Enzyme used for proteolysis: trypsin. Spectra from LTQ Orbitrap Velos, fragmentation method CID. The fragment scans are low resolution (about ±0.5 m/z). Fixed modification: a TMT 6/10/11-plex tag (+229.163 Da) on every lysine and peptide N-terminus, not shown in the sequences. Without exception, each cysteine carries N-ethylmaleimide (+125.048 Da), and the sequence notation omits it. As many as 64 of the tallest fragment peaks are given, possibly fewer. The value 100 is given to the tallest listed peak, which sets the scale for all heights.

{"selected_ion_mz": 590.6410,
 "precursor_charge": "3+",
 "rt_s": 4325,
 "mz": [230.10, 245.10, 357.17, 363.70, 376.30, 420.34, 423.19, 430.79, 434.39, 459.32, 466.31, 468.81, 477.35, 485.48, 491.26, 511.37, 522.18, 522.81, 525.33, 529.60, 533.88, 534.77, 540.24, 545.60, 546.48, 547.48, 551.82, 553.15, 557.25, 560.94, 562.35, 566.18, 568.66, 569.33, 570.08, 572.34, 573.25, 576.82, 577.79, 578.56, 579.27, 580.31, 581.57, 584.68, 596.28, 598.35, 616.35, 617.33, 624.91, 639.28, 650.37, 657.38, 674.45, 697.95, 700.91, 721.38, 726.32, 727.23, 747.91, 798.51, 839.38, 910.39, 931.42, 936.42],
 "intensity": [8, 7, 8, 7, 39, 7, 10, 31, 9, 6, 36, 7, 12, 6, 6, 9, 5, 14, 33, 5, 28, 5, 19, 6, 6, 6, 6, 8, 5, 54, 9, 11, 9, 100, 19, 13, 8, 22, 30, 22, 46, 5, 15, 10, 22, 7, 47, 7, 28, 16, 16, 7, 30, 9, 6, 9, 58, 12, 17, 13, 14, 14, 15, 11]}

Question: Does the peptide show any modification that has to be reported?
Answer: Yes. Reportable: oxidation on M5.

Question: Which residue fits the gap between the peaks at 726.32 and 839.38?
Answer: Subtraction gives 113.06, which matches the residue mass of leucine or isoleucine (L/I) (113.08).

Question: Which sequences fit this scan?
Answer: WSLPM(ox)ALSVCHR [high, 99%]

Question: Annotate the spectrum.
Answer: 540.24 -> y3, 639.28 -> y4, 726.32 -> y5, 363.70 -> y5 2+, 839.38 -> y6, 420.34 -> y6 2+, 910.39 -> y7, 577.79 -> y9 2+, 616.35 -> b3, 430.79 -> b5 2+, 931.42 -> b6, 466.31 -> b6 2+, 522.81 -> b7 2+, 798.51 -> b11 2+, 522.18 -> y3-H2O, 598.35 -> b3-H2O, 557.25 -> b8-H2O 2+, 584.68 -> parent-H2O 3+, 617.33 -> b3 13C, 727.23 -> y5 13C

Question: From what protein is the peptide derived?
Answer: Succinate dehydrogenase cytochrome b560 subunit, mitochondrial (Sdhc, Q9CZB0), residues 61 to 72.

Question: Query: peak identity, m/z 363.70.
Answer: At m/z 363.70 the ion is y5 2+, which denotes the last 5 residues (SVCHR), charge 2+.

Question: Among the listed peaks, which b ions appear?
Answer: b3, b5, b6, b7 and b11.

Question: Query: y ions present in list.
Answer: y3, y4, y5, y6, y7 and y9.